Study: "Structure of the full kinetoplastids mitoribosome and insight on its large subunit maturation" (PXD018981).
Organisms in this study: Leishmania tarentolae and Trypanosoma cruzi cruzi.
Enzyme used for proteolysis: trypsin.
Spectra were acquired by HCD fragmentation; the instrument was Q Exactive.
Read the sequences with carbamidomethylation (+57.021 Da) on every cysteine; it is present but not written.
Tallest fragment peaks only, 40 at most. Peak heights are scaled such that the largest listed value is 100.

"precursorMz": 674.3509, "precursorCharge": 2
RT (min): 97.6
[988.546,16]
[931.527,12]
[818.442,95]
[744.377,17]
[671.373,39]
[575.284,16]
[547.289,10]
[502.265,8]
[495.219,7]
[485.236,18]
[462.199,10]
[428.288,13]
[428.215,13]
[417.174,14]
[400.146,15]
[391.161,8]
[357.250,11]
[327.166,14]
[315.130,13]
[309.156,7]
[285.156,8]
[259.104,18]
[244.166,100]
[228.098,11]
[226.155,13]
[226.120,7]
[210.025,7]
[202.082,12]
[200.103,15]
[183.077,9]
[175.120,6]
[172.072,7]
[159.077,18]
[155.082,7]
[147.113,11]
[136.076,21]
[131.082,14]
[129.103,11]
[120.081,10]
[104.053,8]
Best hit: ASSNGIFGADALPK
How sure: 99%
PTMs: none | Formula: C59H94N16O20 | Theoretical neutral mass: 1346.6830 Da | Precursor error: +3.1 ppm | Cleavages seen: 9 of 13 | Species: Leishmania tarentolae | Neutral mass: 1346.687 Da | Residues whose order the peaks leave open: A1-S2, S3-N4, G8-D10
Ion assignments:
120.081  F immonium
129.103  y1-18
131.082  a2
147.113  y1
159.077  b2
172.072  internal NG
202.082  internal SN
226.155  y2-18
228.098  b3-18
244.166  y2
259.104  internal SNG
285.156  internal NGI
315.130  internal GADA
357.250  y3
391.161  internal FGAD
400.146  b5-17
417.174  b5
428.288  y4
671.373  y7
818.442  y8
931.527  y9
988.546  y10